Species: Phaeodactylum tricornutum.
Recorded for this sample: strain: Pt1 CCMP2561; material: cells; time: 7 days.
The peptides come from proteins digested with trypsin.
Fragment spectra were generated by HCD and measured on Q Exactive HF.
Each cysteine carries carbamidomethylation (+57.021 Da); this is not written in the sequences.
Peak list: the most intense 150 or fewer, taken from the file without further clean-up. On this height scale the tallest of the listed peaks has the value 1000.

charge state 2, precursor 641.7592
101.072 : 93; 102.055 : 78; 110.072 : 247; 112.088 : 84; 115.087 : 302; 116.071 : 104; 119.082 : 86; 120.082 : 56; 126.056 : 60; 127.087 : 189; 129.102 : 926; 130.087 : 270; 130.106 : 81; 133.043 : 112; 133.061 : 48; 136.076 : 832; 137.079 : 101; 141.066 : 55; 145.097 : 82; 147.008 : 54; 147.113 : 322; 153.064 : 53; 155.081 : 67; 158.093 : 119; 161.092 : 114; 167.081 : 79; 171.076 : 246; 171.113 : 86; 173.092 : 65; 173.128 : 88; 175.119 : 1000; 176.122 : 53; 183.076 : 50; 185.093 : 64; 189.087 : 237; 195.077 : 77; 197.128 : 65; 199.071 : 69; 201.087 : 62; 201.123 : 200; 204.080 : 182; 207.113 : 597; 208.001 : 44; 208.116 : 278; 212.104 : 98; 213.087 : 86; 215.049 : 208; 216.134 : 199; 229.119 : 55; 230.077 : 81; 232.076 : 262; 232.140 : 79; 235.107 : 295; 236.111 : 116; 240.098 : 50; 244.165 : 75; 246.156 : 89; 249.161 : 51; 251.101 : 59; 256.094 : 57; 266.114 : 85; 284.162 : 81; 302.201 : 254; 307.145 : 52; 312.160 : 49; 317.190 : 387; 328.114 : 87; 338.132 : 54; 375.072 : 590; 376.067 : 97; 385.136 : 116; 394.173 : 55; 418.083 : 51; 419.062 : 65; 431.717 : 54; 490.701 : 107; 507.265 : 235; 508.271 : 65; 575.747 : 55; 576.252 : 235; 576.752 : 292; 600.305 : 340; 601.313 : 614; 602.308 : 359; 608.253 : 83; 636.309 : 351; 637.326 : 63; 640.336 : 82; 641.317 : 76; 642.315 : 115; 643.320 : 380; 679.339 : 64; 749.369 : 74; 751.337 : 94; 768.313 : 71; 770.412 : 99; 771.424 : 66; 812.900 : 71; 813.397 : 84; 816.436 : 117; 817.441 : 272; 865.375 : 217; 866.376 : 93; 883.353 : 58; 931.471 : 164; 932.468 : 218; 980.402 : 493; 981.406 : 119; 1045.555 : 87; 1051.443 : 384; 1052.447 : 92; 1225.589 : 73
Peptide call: ACADNDEANFR, 0.99
PTMs: only the fixed ones
Calculated mass: 1281.5044 Da
Matched intensity: 23%
Backbone bonds with an ion: 7 of 10
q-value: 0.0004
Protein match: formate--tetrahydrofolate ligase (FTHFS, B7G9X0)
Position in protein: 535-545
Order taken from the database: A1-C2, A8-F10
Peak annotations:
102.055  imm(E)
112.088  imm(R-NH3)
120.082  imm(F)
133.043  imm(C(cam))
158.093  y1-NH3
175.119  y1
176.122  y1 isotope
204.080  a2
232.076  b2
490.701  y8++
507.265  y4
508.271  y4 isotope
636.309  y5
751.337  y6
865.375  y7
866.376  y7 isotope
980.402  y8
981.406  y8 isotope
1051.443  y9
1052.447  y9 isotope